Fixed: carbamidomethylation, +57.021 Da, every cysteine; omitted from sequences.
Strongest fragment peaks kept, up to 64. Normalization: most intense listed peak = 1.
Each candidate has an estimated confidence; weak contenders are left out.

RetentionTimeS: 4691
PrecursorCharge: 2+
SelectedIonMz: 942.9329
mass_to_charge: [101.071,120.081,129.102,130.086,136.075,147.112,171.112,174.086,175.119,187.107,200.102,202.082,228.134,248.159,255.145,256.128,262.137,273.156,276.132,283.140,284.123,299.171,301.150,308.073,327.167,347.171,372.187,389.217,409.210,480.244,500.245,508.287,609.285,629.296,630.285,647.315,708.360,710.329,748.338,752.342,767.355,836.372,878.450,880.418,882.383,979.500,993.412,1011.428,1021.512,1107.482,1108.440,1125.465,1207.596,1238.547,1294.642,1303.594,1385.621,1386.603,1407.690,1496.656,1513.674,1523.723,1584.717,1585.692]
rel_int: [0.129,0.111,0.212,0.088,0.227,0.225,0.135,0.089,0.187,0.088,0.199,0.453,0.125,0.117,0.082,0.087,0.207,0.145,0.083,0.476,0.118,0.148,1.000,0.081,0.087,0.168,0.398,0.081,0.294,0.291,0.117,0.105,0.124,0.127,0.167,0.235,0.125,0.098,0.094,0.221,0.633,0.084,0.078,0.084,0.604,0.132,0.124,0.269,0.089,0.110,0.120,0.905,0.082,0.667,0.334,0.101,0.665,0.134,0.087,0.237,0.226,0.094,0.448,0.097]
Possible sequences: {"NSVAQFINEN(+0.98)GTEAFDK": "99%"}
Monoisotopic mass: 1883.8537 Da
Precursor error: -1.3 ppm
Matched intensity: 80%
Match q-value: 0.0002
Peak annotations:
b3 301.150
y10 1125.465
y11 1238.547
y12 1385.621
y7 767.355
y8 882.383
b3-H2O 283.140
b2 202.082
y14 1584.717
b4 372.187
y3 409.210
y4 480.244
y9 1011.428
y13-NH3 1496.656
b6 647.315
y13 1513.674
y1 147.112
y1-H2O 129.102
y2 262.137
int AQ 200.102
int AQF 347.171
b6-NH3 630.285
int VAQ 299.171
a3 273.156
int VA 171.112
immonium Q 101.071
b6-H2O 629.296
int IN 228.134
y9-H2O 993.412
y5 609.285
y10-NH3 1108.440
b3-NH3 284.123
b5 500.245
immonium F 120.081
y6 710.329
y13-H2O++ 748.338
a2 174.086
int SV 187.107
y1-NH3 130.086
int QF 276.132
int QFI 389.217

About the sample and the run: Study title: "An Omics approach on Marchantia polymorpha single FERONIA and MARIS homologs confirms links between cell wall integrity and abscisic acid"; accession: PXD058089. Sample: Marchantia polymorpha. Conditions of this sample: run type: fraction series; material: thallus with rhizoids; pooled conditions: Tak-1, Tak-2, Mpfer-1, Mpmri-1; extract: strong cation exchange fractionation; fraction: SCX fraction 5. The digestion used trypsin. Acquisition details: instrument Q Exactive Plus, fragmentation HCD.